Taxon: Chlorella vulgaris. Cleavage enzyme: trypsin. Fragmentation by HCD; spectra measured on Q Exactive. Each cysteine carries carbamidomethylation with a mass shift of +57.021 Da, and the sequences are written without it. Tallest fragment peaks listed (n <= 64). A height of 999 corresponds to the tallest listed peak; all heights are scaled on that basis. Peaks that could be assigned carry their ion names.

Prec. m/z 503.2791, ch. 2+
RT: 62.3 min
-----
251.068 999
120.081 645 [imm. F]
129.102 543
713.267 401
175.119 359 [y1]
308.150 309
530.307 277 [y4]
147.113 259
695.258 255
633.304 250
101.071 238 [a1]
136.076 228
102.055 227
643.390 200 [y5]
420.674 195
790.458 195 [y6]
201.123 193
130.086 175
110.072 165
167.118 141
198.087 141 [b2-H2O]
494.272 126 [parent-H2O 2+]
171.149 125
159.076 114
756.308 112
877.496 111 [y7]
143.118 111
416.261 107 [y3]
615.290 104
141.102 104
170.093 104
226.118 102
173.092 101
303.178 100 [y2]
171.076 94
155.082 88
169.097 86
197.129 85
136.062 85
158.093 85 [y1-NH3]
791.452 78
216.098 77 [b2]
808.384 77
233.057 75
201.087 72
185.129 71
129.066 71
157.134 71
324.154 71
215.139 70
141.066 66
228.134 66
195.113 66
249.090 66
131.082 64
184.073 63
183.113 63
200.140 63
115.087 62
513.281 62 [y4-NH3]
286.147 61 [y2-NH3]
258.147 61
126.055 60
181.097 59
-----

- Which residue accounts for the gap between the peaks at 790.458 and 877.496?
  Taking the difference yields 87.038, in agreement with serine (S), residue mass 87.032.

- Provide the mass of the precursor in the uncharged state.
  First m/z − 1.00728, then × 2: 1004.544 Da.

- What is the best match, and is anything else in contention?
  QSFLNIQR (confident)

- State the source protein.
  Uncharacterized protein (D9Q98_004866, A0A9D4YWH6), residues 96 to 103.

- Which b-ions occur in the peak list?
  b2.